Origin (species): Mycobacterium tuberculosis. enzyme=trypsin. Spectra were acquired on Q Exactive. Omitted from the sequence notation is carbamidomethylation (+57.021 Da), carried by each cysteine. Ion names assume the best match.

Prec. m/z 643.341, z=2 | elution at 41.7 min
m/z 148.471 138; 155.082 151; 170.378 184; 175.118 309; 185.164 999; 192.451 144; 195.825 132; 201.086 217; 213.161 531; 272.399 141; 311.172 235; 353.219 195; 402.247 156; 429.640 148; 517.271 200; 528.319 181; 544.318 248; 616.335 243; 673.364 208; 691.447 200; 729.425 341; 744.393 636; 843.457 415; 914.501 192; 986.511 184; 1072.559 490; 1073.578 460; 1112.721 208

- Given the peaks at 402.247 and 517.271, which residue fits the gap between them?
  The gap is 115.024, which matches aspartate (D), residue mass 115.027.

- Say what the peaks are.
  - y1, 175.118
- y3, 402.247
- y4, 517.271
- y5, 616.335
- y6, 729.425
- y8, 986.511
- b2, 201.086

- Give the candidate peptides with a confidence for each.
  EAVEQLVDVQR
ID confidence: secure, 99%
Likely co-fragmented peptide: VIASAVAEGLQAR [z=2] - b2 213.161, y5 544.318, y6 673.364, y7 744.393, y9 914.501